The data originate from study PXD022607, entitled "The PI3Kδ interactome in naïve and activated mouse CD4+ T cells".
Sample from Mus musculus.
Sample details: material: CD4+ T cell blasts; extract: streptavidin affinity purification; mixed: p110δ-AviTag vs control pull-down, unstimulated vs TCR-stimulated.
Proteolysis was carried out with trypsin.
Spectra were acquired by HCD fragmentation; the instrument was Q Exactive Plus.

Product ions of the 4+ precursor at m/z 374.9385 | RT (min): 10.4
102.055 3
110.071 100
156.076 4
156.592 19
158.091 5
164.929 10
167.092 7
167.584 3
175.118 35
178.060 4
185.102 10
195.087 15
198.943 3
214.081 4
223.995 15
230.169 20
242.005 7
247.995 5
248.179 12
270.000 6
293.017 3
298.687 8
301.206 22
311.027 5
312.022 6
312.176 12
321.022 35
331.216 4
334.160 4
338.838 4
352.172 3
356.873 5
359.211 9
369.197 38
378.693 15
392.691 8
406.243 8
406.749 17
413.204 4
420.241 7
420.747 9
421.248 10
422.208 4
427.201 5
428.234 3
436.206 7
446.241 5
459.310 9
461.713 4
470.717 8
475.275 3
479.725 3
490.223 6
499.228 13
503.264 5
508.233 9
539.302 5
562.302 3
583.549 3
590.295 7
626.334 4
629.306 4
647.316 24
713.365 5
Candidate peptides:
* [+229.1629]-ESGSGHSSGLGHR (0.99)
Explained intensity: 60%; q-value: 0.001; Protein: Hornerin (HRNR, Q86YZ3); Protein's organism: Homo sapiens; Specificity: one end was not made by the enzyme; Stretches of unproven order: none
Annotation: 102.055 = immonium E, 110.071 = immonium H, 156.592 = y2++, 158.091 = y1-NH3, 167.092 = internal GH-CO, 175.118 = y1, 185.102 = y3++, 195.087 = internal GH, 230.169 = cleaved tag, 312.176 = y2, 331.216 = a1, 352.172 = y3-NH3, 359.211 = b1, 369.197 = y3, 392.691 = b6++, 427.201 = b7-H2O++, 428.234 = b2-H2O, 436.206 = b7++, 446.241 = b2, 470.717 = b8-H2O++, 479.725 = b8++, 499.228 = b9-H2O++, 503.264 = b3, 508.233 = b9++, 539.302 = y5, 562.302 = a4, 590.295 = b4, 626.334 = y6, 629.306 = b5-H2O, 647.316 = b5, 713.365 = y7